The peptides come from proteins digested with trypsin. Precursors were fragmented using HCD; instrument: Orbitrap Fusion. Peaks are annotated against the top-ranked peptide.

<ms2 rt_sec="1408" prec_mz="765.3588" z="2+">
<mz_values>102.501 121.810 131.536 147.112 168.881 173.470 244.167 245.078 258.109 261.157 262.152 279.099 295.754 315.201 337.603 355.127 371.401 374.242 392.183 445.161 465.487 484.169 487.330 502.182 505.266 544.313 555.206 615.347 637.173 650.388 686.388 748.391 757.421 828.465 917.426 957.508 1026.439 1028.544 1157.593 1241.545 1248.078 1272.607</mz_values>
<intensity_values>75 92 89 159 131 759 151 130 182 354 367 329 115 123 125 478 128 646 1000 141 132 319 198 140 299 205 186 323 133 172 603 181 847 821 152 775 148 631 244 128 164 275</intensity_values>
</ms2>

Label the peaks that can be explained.
- 147.112: y1
- 244.167: y2
- 315.201: y3
- 544.313: y6
- 615.347: y7
- 686.388: y8
- 757.421: y9
- 828.465: y10
- 957.508: y11
- 1028.544: y12
- 1157.593: y13
- 1272.607: y14
- 258.109: b2
- 502.182: b4
- 355.127: b3-H2O
- 484.169: b4-H2O
- 555.206: b5-H2O
- 245.078: internal DE
- 445.161: internal DEAE

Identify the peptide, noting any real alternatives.
EQDEAEAAAASAAAPK [0.99]

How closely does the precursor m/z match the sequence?
Calc. m/z 765.3575, error +1.6 ppm.

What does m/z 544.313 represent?
m/z 544.313 is y6: the last 6 residues (SAAAPK), charge 1+.

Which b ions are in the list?
b2 and b4.

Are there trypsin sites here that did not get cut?
No missed cleavages.